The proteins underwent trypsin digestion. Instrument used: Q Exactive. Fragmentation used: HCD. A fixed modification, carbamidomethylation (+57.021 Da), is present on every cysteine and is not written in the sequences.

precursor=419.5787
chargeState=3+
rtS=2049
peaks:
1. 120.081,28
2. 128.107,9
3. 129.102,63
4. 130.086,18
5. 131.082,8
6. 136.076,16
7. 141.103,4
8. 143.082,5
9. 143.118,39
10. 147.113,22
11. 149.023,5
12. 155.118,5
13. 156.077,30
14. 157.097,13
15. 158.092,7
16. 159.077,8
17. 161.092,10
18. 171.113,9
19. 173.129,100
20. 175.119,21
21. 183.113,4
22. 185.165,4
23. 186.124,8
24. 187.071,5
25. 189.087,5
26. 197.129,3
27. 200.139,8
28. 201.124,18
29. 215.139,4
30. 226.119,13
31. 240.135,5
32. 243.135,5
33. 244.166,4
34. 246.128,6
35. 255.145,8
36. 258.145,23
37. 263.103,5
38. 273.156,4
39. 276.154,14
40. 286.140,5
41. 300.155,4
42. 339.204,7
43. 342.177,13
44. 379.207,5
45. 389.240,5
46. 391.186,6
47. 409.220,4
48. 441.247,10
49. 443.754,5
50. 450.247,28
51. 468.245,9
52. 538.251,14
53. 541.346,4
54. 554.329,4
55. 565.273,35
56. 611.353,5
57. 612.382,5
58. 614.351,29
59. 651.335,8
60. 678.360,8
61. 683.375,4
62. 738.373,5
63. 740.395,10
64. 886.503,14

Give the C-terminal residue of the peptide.
Lysine (K).

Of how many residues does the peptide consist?
Number of residues: 12.

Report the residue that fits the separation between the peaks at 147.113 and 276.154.
For a gap of 129.041, the match is glutamate (E), with residue mass 129.043.

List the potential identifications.
SLGISGKPQIEK [confident]

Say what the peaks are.
147.113  y1 +K
276.154  y2 +E
389.240  y3 +I
614.351  y5 +PQ
886.503  y8 +SGK
443.754  y8 2+
201.124  b2 +SL
258.145  b3 +G
129.102  y1-H2O
130.086  y1-NH3
183.113  b2-H2O
240.135  b3-H2O
173.129  a2
255.145  SGK-H2O internal
273.156  SGK internal
339.204  PQI internal
468.245  PQIE internal

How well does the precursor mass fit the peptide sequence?
The expected m/z is 419.5785, making the error +0.5 ppm.

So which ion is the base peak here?
At m/z 173.129 the ion is a2, which denotes the first 2 residues (SL), charge 1+, minus CO.

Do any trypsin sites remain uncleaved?
No site was missed.